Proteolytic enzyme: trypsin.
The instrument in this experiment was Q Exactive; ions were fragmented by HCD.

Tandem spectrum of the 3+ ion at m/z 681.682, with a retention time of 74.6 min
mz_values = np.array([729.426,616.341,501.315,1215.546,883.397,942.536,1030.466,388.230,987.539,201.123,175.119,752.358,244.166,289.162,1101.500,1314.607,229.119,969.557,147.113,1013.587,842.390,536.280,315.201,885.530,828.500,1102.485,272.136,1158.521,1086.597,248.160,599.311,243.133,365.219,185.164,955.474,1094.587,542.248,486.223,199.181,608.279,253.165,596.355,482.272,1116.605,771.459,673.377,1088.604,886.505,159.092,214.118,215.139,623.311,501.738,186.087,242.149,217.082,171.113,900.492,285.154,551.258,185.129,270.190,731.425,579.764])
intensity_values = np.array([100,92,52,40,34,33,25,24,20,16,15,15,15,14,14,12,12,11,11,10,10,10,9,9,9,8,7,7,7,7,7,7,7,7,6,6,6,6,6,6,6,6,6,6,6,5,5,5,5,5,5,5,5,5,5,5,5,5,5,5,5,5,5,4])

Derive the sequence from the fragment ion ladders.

Precursor m/z = 681.682, charge = 3+, neutral mass = 2042.024 Da.

Series: y; read from: C-terminus; start: water plus a proton (19.018):
y1 175.119: +156.101 = R
y2 289.162: +114.043 = N
y3 388.230: +99.068 = V
y4 501.315: +113.085 = L/I
y5 616.341: +115.026 = D
y6 729.426: +113.085 = L/I
y7 828.500: +99.074 = V
y 942.536: +114.036 = tentatively N, or G + G
y 1013.587: +71.051 = A
MH+ - last y ion: 1029.44 = residues left unassigned

Series: b; read from: N-terminus; start: a proton (1.007):
b2 229.119: +228.112 = possibly D + L/I, or E + V, or M + P (order not shown)
b 536.280: +307.161 = residues left unassigned
b 623.311: +87.031 = S
b 752.358: +129.047 = E
b 883.397: +131.039 = M
b 1030.466: +147.069 = F
b 1101.500: +71.034 = A
b 1158.521: +57.021 = G
b 1215.546: +57.025 = G
b 1314.607: +99.061 = V

The steps fix [228.112][307.161]SEMFAGGVLDLVNR, where a mass stands for residues that they leave open. L = Leu or Ile.

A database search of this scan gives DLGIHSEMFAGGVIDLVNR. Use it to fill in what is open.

228.112 = DL (calculated 228.111)
307.161 = GIH (calculated 307.164)
The peptide's calculated mass is 2042.026 Da.

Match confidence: 99%
Labelled peaks: 171.113 (internal-LG), 175.119 (y1), 186.087 (internal-AGG), 201.123 (a2), 214.118 (internal-VN), 217.082 (internal-SE), 229.119 (b2), 272.136 (y2-NH3), 285.154 (internal-AGGV), 289.162 (y2), 365.219 (y6 2+), 388.230 (y3), 501.315 (y4), 536.280 (b5), 542.248 (b10-H2O 2+), 551.258 (b10 2+), 579.764 (b11 2+), 599.311 (y5-NH3), 608.279 (b12 2+), 616.341 (y5), 623.311 (b6), 729.426 (y6), 752.358 (b7), 828.500 (y7), 883.397 (b8), 942.536 (y9), 1013.587 (y10), 1030.466 (b9), 1101.500 (b10), 1158.521 (b11), 1215.546 (b12), 1314.607 (b13)